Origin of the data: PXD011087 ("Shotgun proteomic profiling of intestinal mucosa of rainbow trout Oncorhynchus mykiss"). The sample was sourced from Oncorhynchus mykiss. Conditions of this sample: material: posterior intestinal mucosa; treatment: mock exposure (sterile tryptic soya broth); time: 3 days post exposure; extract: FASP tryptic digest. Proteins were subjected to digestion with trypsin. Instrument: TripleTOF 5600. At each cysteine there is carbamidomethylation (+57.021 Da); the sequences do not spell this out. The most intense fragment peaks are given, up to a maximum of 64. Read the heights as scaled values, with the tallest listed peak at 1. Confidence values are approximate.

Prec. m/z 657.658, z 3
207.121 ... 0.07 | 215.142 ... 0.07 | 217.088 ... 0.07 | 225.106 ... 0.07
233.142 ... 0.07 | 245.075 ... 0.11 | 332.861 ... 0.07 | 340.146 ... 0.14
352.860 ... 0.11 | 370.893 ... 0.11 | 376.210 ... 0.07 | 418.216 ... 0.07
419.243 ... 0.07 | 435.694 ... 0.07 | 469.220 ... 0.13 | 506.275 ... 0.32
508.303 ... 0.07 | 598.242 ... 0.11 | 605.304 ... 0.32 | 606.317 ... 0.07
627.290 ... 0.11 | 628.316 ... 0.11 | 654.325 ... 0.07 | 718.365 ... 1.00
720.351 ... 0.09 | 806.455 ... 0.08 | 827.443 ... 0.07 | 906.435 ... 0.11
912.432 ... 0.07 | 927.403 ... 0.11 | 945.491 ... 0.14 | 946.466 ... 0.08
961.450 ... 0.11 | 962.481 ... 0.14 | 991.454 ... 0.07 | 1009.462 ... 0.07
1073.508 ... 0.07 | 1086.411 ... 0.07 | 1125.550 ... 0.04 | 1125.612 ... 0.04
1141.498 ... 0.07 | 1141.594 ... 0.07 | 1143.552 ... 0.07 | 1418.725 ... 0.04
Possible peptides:
1. HTVMASWGGVNIPDSPFR 90%
Cleavages seen: 8 of 17; From protein: Filamin A (flna, A0A8C7P4Z3); Residues: 764-781; Protein's organism: Oncorhynchus mykiss; Residues whose order the peaks leave open: H1-M4, A5-S6, W7-G8, N11-I12, P13-D14, P16-R18
Ions assigned:
mz,ion
419.243,y3
506.275,y4
718.365,y6
945.491,y8
469.220,b4
627.290,b6
435.694,b8²⁺
927.403,b9